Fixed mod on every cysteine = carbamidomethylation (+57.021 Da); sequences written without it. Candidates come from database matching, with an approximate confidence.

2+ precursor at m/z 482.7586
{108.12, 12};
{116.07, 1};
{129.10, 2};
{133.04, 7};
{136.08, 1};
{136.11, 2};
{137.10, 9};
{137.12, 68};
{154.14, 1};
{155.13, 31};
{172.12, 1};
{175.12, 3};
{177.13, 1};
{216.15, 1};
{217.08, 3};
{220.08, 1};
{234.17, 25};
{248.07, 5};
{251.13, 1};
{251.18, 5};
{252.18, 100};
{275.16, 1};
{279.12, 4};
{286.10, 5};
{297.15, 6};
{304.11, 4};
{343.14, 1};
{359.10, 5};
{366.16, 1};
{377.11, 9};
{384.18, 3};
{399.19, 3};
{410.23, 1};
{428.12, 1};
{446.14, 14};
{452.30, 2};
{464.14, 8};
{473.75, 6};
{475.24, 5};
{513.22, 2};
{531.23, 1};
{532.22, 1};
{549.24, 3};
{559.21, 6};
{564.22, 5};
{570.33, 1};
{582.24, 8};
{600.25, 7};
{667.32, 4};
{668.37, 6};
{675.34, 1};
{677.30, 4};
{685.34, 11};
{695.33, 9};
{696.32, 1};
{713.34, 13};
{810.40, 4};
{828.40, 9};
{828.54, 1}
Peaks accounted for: y2 (252.18), y1-H2O (137.12), y1 (155.13), y2-H2O (234.17), b6 (713.34), a6 (685.34), y7 (828.40), b6-H2O (695.33), int(CSE) (377.11), int(CSES) (464.14), b5-H2O (582.24), b5 (600.25), imm(C(cam)) (133.04), b2 (297.15), precursor-H2O^2+ (473.75), y6 (668.37), int(CSE-H2O) (359.10), int(SES-H2O) (286.10), int(CS) (248.07), int(SES) (304.11), b7 (810.40), int(SE) (217.08), b3 (384.18), b4 (513.22), y4 (452.30), b6-NH3 (696.32), int(CS-CO) (220.08)
Candidates, best first:
1. K(+8)CSESIPK(+8) (99%)
Modifications: a heavy SILAC label on K1 and a heavy SILAC label on K8
Chemical formula: C27[13C]12H69N7[15N]4O14S
Calculated mass: 963.5030 Da
Error: -0.4 ppm
Intensity explained: 78%
Bond coverage: 7 of 7
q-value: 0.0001
Protein: Poly [ADP-ribose] polymerase 1 (PARP1, P09874)
Position in protein: 23-30
Protein's organism: Homo sapiens

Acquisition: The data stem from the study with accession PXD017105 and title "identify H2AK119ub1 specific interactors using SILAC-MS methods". Biological source: Homo sapiens. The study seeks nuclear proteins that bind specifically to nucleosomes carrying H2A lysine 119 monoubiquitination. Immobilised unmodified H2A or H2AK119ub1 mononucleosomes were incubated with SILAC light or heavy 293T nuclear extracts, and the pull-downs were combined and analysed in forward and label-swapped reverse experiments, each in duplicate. Sample conditions: strain: HEK293T; material: nuclear extract pull-down; extract: mononucleosome pull-down, in-gel digest; bait: H2AK119ub1 mononucleosome and unmodified H2A mononucleosome mixed. Proteins were digested with trypsin. Recorded with HCD fragmentation (instrument: Q Exactive).